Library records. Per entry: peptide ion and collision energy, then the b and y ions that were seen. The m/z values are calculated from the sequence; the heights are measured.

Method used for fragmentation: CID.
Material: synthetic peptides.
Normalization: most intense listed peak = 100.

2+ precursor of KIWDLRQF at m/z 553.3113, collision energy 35
864.436(100) y6; 563.330(59) y4; 977.520(50) y7
543.293(32) b4; 678.357(20) y5; 470.772(14) b7++
450.246(7) y3; 242.186(7) b2; 812.478(6) b6
428.266(5) b3; 656.377(3) b5; 489.264(2) y7++
432.722(2) y6++; 294.145(1) y2; 406.742(1) b6++
940.536(1) b7; 166.086(1) y1; 272.150(1) b4++
282.169(1) y4++; 339.682(1) y5++

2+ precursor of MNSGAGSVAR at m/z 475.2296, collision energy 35
704.303(100) b8; 704.369(100) y8; 489.278(68) y5
246.091(51) b2; 246.156(51) y2; 617.337(32) y7
818.411(21) y9; 560.315(19) y6; 461.181(16) b5
333.123(14) b3; 345.224(10) y3; 432.257(9) y4
409.709(8) y9++; 175.119(4) y1; 390.144(3) b4
352.688(3) y8++; 518.203(3) b6; 775.340(3) b9
605.235(2) b7; 280.661(1) y6++; 245.143(1) y5++

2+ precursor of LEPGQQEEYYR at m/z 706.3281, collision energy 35
585.265(100) y9++; 1169.522(4) y9; 243.134(1) b2
501.246(1) y3; 887.389(1) y6; 759.331(1) y5
630.288(1) y4; 338.182(1) y2; 653.325(1) b6
911.411(1) b8; 1074.474(1) b9; 1237.537(1) b10
525.267(1) b5; 782.368(1) b7; 1072.469(1) y8
649.786(1) y10++; 508.228(1) y7++; 1015.448(1) y7
397.208(1) b4

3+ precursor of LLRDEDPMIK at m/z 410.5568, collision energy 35
488.290(100) y4; 502.247(86) y8++; 558.790(81) y9++
371.690(77) b6++; 244.649(56) y4++; 391.237(34) y3
742.373(18) b6; 249.655(17) b4++; 498.303(17) b4
227.175(16) b2; 485.737(14) b8++; 383.277(11) b3
542.279(10) b9++; 603.317(9) y5; 314.177(9) b5++
260.197(9) y2; 147.113(8) y1; 627.346(5) b5
366.683(4) y6++; 302.162(4) y5++; 420.217(3) b7++
970.466(3) b8; 732.360(3) y6; 847.387(1) y7
192.142(1) b3++; 839.426(1) b7; 196.122(1) y3++
1083.550(1) b9

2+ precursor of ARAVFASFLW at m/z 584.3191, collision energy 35
963.541(100) b9; 850.457(40) b8; 482.274(40) b9++
205.097(30) y1; 318.181(18) y2; 616.357(13) b6
703.389(11) b7; 425.732(11) b8++; 552.282(10) y4
398.251(7) b4; 545.319(6) b5; 465.250(6) y3
770.387(5) y6; 623.319(4) y5; 940.493(1) y8
869.456(1) y7; 299.183(1) b3; 228.146(1) b2
352.198(1) b7++; 273.163(1) b5++